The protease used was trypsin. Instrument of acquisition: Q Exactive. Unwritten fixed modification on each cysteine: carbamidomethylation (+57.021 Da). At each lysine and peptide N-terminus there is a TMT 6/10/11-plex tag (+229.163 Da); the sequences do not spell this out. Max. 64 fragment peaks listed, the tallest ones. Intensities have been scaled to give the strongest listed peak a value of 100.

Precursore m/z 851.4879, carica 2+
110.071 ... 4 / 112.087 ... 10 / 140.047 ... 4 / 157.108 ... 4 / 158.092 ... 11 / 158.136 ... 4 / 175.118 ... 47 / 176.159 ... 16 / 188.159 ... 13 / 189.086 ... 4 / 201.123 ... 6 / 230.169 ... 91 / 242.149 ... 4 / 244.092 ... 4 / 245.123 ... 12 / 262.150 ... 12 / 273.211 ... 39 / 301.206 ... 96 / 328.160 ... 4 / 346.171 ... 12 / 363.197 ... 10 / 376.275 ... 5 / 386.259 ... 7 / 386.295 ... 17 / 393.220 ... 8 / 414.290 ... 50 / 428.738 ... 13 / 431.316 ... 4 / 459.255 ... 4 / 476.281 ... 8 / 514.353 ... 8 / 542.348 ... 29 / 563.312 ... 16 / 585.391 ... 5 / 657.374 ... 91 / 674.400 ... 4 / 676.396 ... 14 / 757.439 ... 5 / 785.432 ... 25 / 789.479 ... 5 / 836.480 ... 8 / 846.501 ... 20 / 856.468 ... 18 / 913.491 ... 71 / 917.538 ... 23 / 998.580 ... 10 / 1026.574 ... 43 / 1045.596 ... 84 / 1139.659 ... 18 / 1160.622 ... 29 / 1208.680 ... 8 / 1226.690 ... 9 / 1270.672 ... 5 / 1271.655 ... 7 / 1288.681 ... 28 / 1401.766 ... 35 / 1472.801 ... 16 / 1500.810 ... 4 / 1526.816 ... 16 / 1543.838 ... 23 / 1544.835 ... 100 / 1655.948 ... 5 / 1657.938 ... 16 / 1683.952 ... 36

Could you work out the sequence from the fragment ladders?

Precursor (2+) at m/z 851.4879: neutral mass 1700.961 Da.

Reading the y ions from the C-terminus, with water plus a proton (19.018) as the start:
y1 175.118: +156.100 = R
y2 262.150: +87.032 = S
y3 363.197: +101.047 = T
y4 476.281: +113.084 = L/I
y5 563.312: +87.031 = S
y6 676.396: +113.084 = L/I
y7 789.479: +113.083 = L/I
y8 846.501: +57.022 = G
y9 917.538: +71.037 = A
y10 1045.596: +128.058 = Q
y11 1160.622: +115.026 = D
y12 1288.681: +128.059 = Q
y13 1401.766: +113.085 = L/I
Subtract the last y ion from the whole peptide (MH+): 300.20 = A with the terminal +229.16

b ladder, starting at 1.007 for a proton, read from the N-terminus:
b1 301.206: +300.199 = A with the terminal +229.16
b2 414.290: +113.084 = L/I
b3 542.348: +128.058 = Q
b4 657.374: +115.026 = D
b5 785.432: +128.058 = Q
b6 856.468: +71.036 = A
b7 913.491: +57.023 = G
b8 1026.574: +113.083 = L/I
b9 1139.659: +113.085 = L/I
b10 1226.690: +87.031 = S

Assigned peptide ALQDQAGILSLTSR, theoretical mass 1700.962 Da. These steps cannot tell L from I.

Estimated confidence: confident, 99%
Interpreted peaks:
175.118  y1 +R
262.150  y2 +S
363.197  y3 +T
476.281  y4 +L
563.312  y5 +S
676.396  y6 +L
789.479  y7 +I
846.501  y8 +G
917.538  y9 +A
1045.596  y10 +Q
1160.622  y11 +D
1288.681  y12 +Q
1401.766  y13 +L
301.206  b1 +A
414.290  b2 +L
542.348  b3 +Q
657.374  b4 +D
785.432  b5 +Q
856.468  b6 +A
913.491  b7 +G
1026.574  b8 +I
1139.659  b9 +L
1226.690  b10 +S
157.108  y1-H2O
158.092  y1-NH3
245.123  y2-NH3
346.171  y3-NH3
459.255  y4-NH3
1270.672  y12-H2O
1271.655  y12-NH3
1208.680  b10-H2O
273.211  a1
386.295  a2
514.353  a3
757.439  a5
998.580  a8
189.086  int. TS
201.123  int. LS
242.149  int. LQ
244.092  int. QD
112.087  R-NH3 immonium
230.169  whole tag